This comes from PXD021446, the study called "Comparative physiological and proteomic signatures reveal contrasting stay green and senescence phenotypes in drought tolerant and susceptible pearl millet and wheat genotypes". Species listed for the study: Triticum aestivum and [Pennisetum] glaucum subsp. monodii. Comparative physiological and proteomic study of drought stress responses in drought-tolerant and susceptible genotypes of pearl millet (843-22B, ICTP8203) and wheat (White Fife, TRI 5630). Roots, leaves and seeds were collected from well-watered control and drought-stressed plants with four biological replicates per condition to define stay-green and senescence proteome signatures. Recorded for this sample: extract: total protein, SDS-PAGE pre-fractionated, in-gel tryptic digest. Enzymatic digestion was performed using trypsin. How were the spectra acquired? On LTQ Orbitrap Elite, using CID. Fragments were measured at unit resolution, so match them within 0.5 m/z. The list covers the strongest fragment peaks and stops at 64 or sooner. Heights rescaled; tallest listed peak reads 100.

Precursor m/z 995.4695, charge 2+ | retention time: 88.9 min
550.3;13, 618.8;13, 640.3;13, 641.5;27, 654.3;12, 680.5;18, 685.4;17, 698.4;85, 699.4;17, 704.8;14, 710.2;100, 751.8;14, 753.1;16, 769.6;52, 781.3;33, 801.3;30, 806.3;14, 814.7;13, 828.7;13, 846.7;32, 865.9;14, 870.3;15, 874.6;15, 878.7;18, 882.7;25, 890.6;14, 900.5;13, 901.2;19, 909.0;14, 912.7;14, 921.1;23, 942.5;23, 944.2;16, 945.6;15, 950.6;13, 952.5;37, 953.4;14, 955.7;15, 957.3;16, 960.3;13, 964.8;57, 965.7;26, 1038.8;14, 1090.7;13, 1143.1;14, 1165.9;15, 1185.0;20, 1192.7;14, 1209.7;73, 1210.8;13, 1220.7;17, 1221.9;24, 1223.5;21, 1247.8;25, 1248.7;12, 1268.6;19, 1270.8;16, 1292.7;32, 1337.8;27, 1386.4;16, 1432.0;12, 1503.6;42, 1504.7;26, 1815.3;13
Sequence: [Acetyl]-M[Oxidation]NADYGAPTELAGPLQQR (0.99)
Mass error: -0.9 ppm; Matched intensity: 37%; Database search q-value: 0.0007; Measured neutral mass: 1988.924 Da
Peaks accounted for:
550.3;13 = ?, 618.8;13 = ?, 640.3;13 = ?, 641.5;27 = y5, 654.3;12 = ?, 680.5;18 = y6-H2O, 685.4;17 = ?, 698.4;85 = y6, 699.4;17 = y6 M+1, 704.8;14 = ?, 710.2;100 = b6, 751.8;14 = ?, 753.1;16 = ?, 769.6;52 = y7, 781.3;33 = b7, 801.3;30 = ?, 806.3;14 = ?, 814.7;13 = ?, 828.7;13 = ?, 846.7;32 = ?, 865.9;14 = ?, 870.3;15 = ?, 874.6;15 = ?, 878.7;18 = ?, 882.7;25 = y8, 890.6;14 = ?, 900.5;13 = ?, 901.2;19 = y17++, 909.0;14 = ?, 912.7;14 = ?, 921.1;23 = ?, 942.5;23 = ?, 944.2;16 = ?, 945.6;15 = ?, 950.6;13 = ?, 952.5;37 = ?, 953.4;14 = ?, 955.7;15 = ?, 957.3;16 = ?, 960.3;13 = ?, 964.8;57 = ?, 965.7;26 = ?, 1038.8;14 = ?, 1090.7;13 = ?, 1143.1;14 = ?, 1165.9;15 = ?, 1185.0;20 = ?, 1192.7;14 = y11-NH3, 1209.7;73 = y11, 1210.8;13 = y11 M+1, 1220.7;17 = ?, 1221.9;24 = ?, 1223.5;21 = ?, 1247.8;25 = ?, 1248.7;12 = ?, 1268.6;19 = ?, 1270.8;16 = ?, 1292.7;32 = b12, 1337.8;27 = y13, 1386.4;16 = ?, 1432.0;12 = ?, 1503.6;42 = ?, 1504.7;26 = ?, 1815.3;13 = ?